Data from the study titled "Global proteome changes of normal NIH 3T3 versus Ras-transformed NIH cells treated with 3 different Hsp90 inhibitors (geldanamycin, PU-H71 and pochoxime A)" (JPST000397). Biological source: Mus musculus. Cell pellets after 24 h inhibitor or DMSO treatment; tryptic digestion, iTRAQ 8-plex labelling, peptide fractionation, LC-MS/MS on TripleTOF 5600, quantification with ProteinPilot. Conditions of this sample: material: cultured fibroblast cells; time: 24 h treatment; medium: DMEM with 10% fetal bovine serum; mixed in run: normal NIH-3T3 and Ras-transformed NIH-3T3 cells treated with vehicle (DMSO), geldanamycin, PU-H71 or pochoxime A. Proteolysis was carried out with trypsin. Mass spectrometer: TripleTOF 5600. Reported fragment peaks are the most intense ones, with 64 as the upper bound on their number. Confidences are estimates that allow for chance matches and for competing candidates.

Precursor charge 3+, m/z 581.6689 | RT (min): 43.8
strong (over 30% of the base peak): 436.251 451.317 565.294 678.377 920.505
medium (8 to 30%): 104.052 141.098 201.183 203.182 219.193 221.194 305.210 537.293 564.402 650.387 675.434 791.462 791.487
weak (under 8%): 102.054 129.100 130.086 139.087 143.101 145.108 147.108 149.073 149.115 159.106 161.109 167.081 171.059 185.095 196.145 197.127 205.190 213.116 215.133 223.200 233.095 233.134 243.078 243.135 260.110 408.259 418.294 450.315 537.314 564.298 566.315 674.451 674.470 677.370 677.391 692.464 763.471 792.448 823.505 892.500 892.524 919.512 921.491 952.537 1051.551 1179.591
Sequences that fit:
* (+304.21)-MEILEMQLK(+304.21) - high
Mods: an iTRAQ 8-plex tag on the N-terminus and an iTRAQ 8-plex tag on K9
Formula: C63[13C]14H135N17[15N]2O21S2
Bond coverage: 8 of 8
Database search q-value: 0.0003
Taxon: Mus musculus
Observed mass: 1741.985 Da
Stretches of unproven order: none
Peak assignments: 102.05 E immonium | 104.05 M immonium | 243.14 EI internal | 305.21 cleaved tag | 408.26 a1 | 436.25 b1 | 451.32 y1 | 537.29 a2 | 564.40 y2 | 565.29 b2 | 650.39 a3 | 674.45 y3-H2O | 675.43 y3-NH3 | 678.38 b3 | 692.46 y3 | 763.47 a4 | 791.46 b4 | 823.51 y4 | 920.51 b5 | 952.54 y5 | 1051.55 b6 | 1179.59 b7